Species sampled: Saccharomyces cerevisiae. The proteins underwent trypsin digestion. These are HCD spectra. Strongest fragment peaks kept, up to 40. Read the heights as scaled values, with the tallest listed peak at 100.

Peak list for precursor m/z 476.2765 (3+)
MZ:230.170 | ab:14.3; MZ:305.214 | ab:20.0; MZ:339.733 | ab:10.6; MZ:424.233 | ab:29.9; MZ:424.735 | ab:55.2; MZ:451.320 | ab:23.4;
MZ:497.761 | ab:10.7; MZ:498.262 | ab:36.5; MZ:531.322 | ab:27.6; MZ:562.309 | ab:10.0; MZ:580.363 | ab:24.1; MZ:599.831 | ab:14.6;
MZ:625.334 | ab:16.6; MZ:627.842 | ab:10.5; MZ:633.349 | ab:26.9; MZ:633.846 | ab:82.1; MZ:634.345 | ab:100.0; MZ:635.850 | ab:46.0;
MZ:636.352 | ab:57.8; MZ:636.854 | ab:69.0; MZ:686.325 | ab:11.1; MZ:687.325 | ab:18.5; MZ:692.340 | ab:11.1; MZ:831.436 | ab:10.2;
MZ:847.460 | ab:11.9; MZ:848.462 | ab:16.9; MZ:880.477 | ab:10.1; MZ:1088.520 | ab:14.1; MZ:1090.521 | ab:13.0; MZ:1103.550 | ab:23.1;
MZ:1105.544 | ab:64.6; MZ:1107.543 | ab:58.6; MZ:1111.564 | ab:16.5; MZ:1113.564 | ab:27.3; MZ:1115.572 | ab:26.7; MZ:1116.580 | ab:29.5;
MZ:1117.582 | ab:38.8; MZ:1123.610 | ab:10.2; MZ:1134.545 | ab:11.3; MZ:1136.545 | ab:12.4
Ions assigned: y1 +K[TMTpro] (451.32), y2 +E (580.36), b5 (847.46), b5++ (424.23), b2-NH3 (531.32), cleaved tag (305.21)
Putative IDs:
#1 [TMTpro]-RSPSDEK[TMTpro]: strong, 85%
Modifications: a TMTpro tag on the N-terminus and a TMTpro tag on K7; Formula: C48[13C]14H105N13[15N]4O20; Precursor mass error: +0.3 ppm